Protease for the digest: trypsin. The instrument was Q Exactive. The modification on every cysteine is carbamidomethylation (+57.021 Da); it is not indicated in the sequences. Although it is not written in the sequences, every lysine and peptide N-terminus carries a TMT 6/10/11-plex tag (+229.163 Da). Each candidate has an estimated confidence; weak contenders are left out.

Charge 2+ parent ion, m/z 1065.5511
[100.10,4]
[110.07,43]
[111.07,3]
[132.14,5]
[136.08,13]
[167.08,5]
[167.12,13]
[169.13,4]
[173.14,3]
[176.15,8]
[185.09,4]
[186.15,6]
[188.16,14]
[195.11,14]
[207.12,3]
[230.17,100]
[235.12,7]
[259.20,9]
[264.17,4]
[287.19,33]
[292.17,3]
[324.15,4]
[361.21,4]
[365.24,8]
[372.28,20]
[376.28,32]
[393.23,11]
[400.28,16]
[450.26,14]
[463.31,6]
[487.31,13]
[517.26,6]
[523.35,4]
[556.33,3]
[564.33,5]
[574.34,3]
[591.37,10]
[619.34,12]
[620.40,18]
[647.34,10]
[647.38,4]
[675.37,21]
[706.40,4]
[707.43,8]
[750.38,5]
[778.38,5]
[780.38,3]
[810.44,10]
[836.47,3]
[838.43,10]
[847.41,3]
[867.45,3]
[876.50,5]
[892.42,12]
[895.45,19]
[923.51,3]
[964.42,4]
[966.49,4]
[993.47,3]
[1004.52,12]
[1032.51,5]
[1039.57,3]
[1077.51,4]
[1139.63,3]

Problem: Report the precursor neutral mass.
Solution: 2129.088 Da, the result of (m/z minus 1.00728) times 2.

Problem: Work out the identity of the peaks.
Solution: 376.28 = y1 +K; 523.35 = y2 +F; 620.40 = y3 +P; 707.43 = y4 +S; 836.47 = y5 +E; 923.51 = y6 +S; 287.19 = b1 +G; 400.28 = b2 +I; 487.31 = b3 +S; 647.34 = b4 +C; 778.38 = b5 +M; 892.42 = b6 +N; 993.47 = b7 +T; 259.20 = a1; 372.28 = a2; 619.34 = a4; 750.38 = a5; 230.17 = cleaved tag

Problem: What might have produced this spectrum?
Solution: GISCMNTTLSESPFK
Confidence in the match: very high, 99%

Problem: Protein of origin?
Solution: Inorganic pyrophosphatase (PPA1, Q15181), residues 239 to 253.

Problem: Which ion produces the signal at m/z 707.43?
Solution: m/z: 707.43 | Ion: y4 | Description: the last 4 residues (SPFK), charge 1+

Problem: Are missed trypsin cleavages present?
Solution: No, none.